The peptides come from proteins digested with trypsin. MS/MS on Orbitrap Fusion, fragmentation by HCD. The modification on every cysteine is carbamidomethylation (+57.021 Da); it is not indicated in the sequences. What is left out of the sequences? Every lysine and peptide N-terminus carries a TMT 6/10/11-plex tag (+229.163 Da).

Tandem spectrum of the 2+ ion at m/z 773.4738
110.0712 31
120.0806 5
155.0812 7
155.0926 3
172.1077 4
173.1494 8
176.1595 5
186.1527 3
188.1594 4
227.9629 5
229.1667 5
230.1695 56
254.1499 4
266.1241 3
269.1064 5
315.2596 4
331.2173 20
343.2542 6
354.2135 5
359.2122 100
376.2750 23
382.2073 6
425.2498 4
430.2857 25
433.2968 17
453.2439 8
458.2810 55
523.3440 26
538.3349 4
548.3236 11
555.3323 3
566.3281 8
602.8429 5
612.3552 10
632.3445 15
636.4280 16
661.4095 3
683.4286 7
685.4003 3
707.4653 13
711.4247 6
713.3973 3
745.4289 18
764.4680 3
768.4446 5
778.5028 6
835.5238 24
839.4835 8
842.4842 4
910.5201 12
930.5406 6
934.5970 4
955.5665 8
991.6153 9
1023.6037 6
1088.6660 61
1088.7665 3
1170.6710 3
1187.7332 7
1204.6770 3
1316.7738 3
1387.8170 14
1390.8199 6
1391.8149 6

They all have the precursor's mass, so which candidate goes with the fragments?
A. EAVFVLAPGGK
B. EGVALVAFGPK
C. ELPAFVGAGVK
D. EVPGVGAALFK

The peptide is EVPGVGAALFK (D).

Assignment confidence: 99%
Assigned peaks: immonium F 120.08, internal PG 155.08, whole tag 230.17, internal VPG 254.15, a1 331.22, b1 359.21, y1 376.28, internal PGVGA 382.21, a2 430.29, internal PGVGAA 453.24, b2 458.28, y2 523.34, b3 555.33, b4 612.36, y3 636.43, a5 683.43, y4 707.47, b5 711.42, parent-H2O++ 764.47, b6 768.44, y5 778.50, y6 835.52, b7 839.48, b8 910.52, y7 934.60, y8 991.62, b9 1023.60, y9 1088.67, b10 1170.67, y10 1187.73